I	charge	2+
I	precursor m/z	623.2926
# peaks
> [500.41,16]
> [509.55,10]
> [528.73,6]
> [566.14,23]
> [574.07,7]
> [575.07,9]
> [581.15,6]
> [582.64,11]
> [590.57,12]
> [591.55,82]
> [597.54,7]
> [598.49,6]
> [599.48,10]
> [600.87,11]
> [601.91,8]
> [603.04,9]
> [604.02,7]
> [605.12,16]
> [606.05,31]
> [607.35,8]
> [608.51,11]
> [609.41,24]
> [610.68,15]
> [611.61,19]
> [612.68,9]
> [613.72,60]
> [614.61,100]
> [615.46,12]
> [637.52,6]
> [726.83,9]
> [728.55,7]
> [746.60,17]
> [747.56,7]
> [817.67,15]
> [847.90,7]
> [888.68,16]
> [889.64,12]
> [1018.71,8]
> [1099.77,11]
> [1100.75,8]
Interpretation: DLEAAHSM[Oxidation]LDK 0.99
Chemical formula: C51H84N14O20S; Theoretical neutral mass: 1244.5707 Da; Bonds covered: 7 of 10; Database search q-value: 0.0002; Precursor neutral mass: 1244.571 Da
Assignments: 609.41 (y5), 746.60 (y6), 817.67 (y7), 888.68 (y8), 509.55 (y9^2), 566.14 (y10^2), 500.41 (b5), 637.52 (b6), 1099.77 (b10), 728.55 (y6-18), 614.61 (precursor-18^2), 747.56 (y6+i), 1100.75 (b10+i)

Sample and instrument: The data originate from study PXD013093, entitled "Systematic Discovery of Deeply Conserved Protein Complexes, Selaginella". Biological source: Selaginella moellendorffii. The sample: run type: fraction series; material: green tissue; extract: native protein extract, size exclusion chromatography; fraction: SEC fraction 04. Protease: trypsin. Spectra from Orbitrap Fusion Lumos. Fragment m/z values are accurate only to about 0.5.